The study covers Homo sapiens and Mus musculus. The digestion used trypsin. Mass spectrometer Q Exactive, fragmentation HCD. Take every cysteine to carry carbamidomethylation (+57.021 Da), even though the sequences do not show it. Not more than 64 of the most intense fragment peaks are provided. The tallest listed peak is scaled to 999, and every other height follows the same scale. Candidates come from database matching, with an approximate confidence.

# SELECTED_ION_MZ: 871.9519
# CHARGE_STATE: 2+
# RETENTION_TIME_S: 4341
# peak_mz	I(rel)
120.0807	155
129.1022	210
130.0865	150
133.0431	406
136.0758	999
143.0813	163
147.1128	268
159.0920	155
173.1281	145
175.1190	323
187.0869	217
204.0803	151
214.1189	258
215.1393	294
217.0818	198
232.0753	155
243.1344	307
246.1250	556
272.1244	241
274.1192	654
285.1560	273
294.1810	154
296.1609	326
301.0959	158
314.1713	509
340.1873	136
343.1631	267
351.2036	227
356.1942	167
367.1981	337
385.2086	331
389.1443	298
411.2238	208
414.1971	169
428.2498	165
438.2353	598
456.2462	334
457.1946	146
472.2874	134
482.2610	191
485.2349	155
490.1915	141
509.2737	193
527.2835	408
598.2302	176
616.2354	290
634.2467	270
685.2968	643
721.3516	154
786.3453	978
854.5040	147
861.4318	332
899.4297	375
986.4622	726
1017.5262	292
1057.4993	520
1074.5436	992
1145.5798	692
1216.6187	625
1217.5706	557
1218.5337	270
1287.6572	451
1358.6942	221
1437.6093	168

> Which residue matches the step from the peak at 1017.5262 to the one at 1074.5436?
The peaks are 57.0174 apart, matching glycine (G) with residue mass 57.0215.

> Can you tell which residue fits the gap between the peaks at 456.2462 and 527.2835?
The interval measures 71.0373 and matches alanine (A), residue mass 71.0371.

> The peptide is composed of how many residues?
A total of 18 residues.

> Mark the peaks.
- 175.1190: y1
- 214.1189: internal-AAA
- 215.1393: a2
- 243.1344: b2
- 285.1560: internal-AAAA
- 296.1609: b3-H2O
- 314.1713: b3
- 367.1981: b4-H2O
- 385.2086: b4
- 428.2498: a5
- 438.2353: b5-H2O
- 456.2462: b5
- 527.2835: b6
- 861.4318: y7
- 1017.5262: y9
- 1074.5436: y10
- 1145.5798: y11
- 1216.6187: y12
- 1287.6572: y13
- 1358.6942: y14

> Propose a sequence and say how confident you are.
ELAAAAAAGGVSEEELVR
Match confidence: 0.99
Alternative assignments: none

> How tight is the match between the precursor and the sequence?
The mass error is +2.6 ppm, as the calculated m/z is 871.9496.

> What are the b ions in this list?
b2, b3, b4, b5 and b6.

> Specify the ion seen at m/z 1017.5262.
For m/z 1017.5262, the assignment is y9: the last 9 residues (GVSEEELVR), charge 1+.

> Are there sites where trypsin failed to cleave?
Zero.